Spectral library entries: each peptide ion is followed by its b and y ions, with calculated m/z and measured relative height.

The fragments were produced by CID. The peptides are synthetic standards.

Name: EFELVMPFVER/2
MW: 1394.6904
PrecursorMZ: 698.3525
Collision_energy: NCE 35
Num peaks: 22
277.118 3 b2
304.162 3 y2
324.179 3 y5^2
389.699 1 y6^2
403.230 4 y3
406.161 7 b3
495.776 6 y8^2
519.245 10 b4
550.298 6 y4
560.297 4 y9^2
618.313 42 b5
633.831 9 y10^2
647.351 75 y5
749.354 34 b6
778.392 100 y6
846.407 3 b7
877.460 37 y7
990.544 9 y8
993.475 1 b8
1092.543 4 b9
1119.587 6 y9
1221.586 6 b10

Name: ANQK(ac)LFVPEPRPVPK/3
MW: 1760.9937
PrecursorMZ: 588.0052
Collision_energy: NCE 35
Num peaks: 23
186.087 2 b2
244.166 2 y2
299.171 1 b5^2
314.146 6 b3
347.224 12 y6^2
411.745 1 y7^2
422.240 1 b7^2
460.272 100 y8^2
484.251 14 b4
509.806 47 y9^2
583.340 1 y10^2
597.336 5 b5
639.882 52 y11^2
693.441 8 y6
710.391 2 b12^2
724.935 53 y12^2
744.404 11 b6
759.925 3 b13^2
788.964 39 y13^2
808.451 2 b14^2
843.472 14 b7
919.536 14 y8
1069.568 1 b9

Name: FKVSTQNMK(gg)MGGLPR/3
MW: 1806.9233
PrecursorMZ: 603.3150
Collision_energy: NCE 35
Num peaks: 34
175.119 2 y1
272.172 17 y2
276.171 22 b2
315.673 4 y6^2
346.192 2 b6^2
375.239 12 b3
385.256 7 y3
403.214 10 b7^2
436.742 14 y7^2
442.277 21 y4
462.271 9 b4
468.734 2 b8^2
499.299 88 y5
502.262 16 y8^2
559.284 14 y9^2
563.319 15 b5
589.803 45 b9^2
623.313 5 y10^2
630.339 88 y6
655.323 49 b10^2
673.837 18 y11^2
683.834 12 b11^2
691.377 9 b6
712.345 8 b12^2
717.353 36 y12^2
766.887 100 y13^2
768.887 17 b13^2
805.420 13 b7
817.413 4 b14^2
830.935 4 y14^2
872.477 11 y7
936.461 12 b8
1003.518 2 y8
1117.561 1 y9

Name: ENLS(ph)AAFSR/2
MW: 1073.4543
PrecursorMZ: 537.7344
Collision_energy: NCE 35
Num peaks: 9
175.119 1 y1
244.093 2 b2
262.151 10 y2
409.219 18 y3
416.192 4 y7^2
480.257 100 y4
551.294 4 y5
718.292 8 y6
831.376 2 y7

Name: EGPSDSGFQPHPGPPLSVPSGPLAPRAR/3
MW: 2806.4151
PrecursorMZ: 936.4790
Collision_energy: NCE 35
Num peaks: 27
419.256 1 y8^2
499.310 2 y4
511.299 16 y10^2
560.833 2 y11^2
604.349 2 y12^2
709.417 2 y14^2
757.944 14 y15^2
777.305 1 b8
786.454 6 y16^2
834.981 100 y17^2
837.505 2 y8
893.923 13 b18^2
903.510 5 y18^2
905.364 4 b9
924.537 9 y9
952.037 33 y19^2
1016.066 4 y20^2
1021.590 3 y10
1089.600 4 y21^2
1118.111 7 y22^2
1119.545 3 b23^2
1139.475 11 b11
1161.627 18 y23^2
1219.140 4 y24^2
1262.656 1 y25^2
1293.549 2 b13
1786.839 1 b18

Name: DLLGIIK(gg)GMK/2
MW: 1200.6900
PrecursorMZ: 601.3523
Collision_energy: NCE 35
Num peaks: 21
229.118 18 b2
278.153 4 y2
335.175 38 y3
342.202 16 b3
399.224 11 b4
402.244 3 y6^2
430.755 5 y7^2
434.269 1 b7^2
487.297 74 y8^2
512.308 39 b5
528.299 3 b9^2
543.839 20 y9^2
577.313 42 y4
625.392 17 b6
690.397 88 y5
803.481 18 y6
860.502 100 y7
867.530 38 b7
924.551 6 b8
973.586 14 y8
1055.592 20 b9

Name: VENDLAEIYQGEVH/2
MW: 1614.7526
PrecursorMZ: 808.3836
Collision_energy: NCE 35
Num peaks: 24
255.145 3 y2
343.161 6 b3
384.188 3 y3
441.209 23 y4
458.188 5 b4
569.268 13 y5
571.272 12 b5
637.307 1 y11^2
642.309 15 b6
694.328 7 y12^2
732.331 100 y6
771.352 15 b7
845.415 45 y7
884.436 31 b8
974.458 63 y8
1045.495 64 y9
1047.499 16 b9
1158.579 13 y10
1175.558 17 b10
1232.579 5 b11
1273.606 4 y11
1361.622 4 b12
1387.649 5 y12
1460.690 3 b13

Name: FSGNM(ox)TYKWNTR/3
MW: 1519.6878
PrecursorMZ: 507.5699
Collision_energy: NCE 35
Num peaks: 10
235.108 10 b2
390.210 1 y3
434.227 2 y6^2
484.751 1 y7^2
558.269 2 y8^2
576.289 3 y4
615.290 4 y9^2
643.801 100 y10^2
654.255 9 b6
687.317 62 y11^2

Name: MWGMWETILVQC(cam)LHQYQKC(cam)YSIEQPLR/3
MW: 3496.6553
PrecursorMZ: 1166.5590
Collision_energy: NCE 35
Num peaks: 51
375.149 6 b3
385.256 3 y3
506.189 4 b4
513.314 8 y4
642.357 4 y5
647.335 3 y10^2
692.268 6 b5
711.364 1 y11^2
755.441 4 y6
792.896 4 y12^2
821.311 8 b6
842.473 10 y7
856.925 8 y13^2
893.417 2 b14^2
922.359 5 b7
925.454 13 y14^2
957.447 2 b15^2
981.996 12 y15^2
1005.536 8 y8
1035.443 10 b8
1038.978 2 b16^2
1062.012 29 y16^2
1103.008 7 b17^2
1126.041 41 y17^2
1148.527 15 b9
1175.575 9 y18^2
1232.117 100 y19^2
1247.070 2 b19^2
1247.595 7 b10
1288.659 37 y20^2
1293.662 7 y10
1328.602 4 b20^2
1339.183 64 y21^2
1375.654 2 b11
1403.704 58 y22^2
1421.721 6 y11
1428.660 2 b22^2
1493.181 3 b23^2
1496.744 79 y23^2
1535.684 2 b12
1557.211 7 b24^2
1562.264 17 y24^2
1584.784 6 y12
1590.775 67 y25^2
1605.737 2 b25^2
1648.768 2 b13
1662.279 2 b26^2
1683.815 5 y26^2
1712.842 3 y13
1785.827 3 b14
1849.901 1 y14

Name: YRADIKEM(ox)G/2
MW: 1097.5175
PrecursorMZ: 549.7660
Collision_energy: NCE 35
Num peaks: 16
223.075 14 y2
320.172 7 b2
352.117 8 y3
374.211 3 b6^2
391.209 1 b3
438.732 33 b7^2
468.234 2 y8^2
480.212 82 y4
506.236 100 b4
512.250 30 b8^2
593.296 58 y5
619.320 27 b5
708.323 2 y6
747.415 64 b6
779.360 10 y7
876.457 29 b7

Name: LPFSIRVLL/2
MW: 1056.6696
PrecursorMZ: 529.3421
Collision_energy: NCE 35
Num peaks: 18
211.144 6 b2
245.186 5 y2
344.254 3 y3
350.739 1 y6^2
358.213 5 b3
407.253 14 b7^2
424.274 7 y7^2
445.245 2 b4
463.795 36 b8^2
472.800 100 y8^2
500.355 6 y4
613.440 8 y5
700.472 22 y6
714.430 2 b6
813.498 7 b7
847.540 30 y7
926.582 4 b8
944.593 5 y8